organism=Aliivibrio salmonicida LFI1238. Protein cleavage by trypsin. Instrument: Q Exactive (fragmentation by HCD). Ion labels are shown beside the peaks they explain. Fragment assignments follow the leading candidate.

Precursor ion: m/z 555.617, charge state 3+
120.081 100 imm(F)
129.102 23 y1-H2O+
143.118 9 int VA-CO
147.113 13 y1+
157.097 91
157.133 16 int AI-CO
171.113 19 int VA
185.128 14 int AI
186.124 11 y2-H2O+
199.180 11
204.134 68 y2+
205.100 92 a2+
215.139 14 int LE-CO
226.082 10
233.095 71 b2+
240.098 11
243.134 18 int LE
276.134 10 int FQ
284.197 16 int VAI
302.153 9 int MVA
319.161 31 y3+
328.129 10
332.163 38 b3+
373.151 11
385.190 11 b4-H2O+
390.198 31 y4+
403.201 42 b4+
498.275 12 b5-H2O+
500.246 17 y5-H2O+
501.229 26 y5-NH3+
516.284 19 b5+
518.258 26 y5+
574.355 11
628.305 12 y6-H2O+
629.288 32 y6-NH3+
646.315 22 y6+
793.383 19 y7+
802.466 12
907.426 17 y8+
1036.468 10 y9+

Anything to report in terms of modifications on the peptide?
Nope.

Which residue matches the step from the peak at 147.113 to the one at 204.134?
Delta = 57.021; match: glycine (G) (residue mass 57.021).

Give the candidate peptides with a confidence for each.
TMVAILENFQQADGK, high, 99%

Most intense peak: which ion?
mz=120.081; ion=imm(F); description=the immonium ion of phenylalanine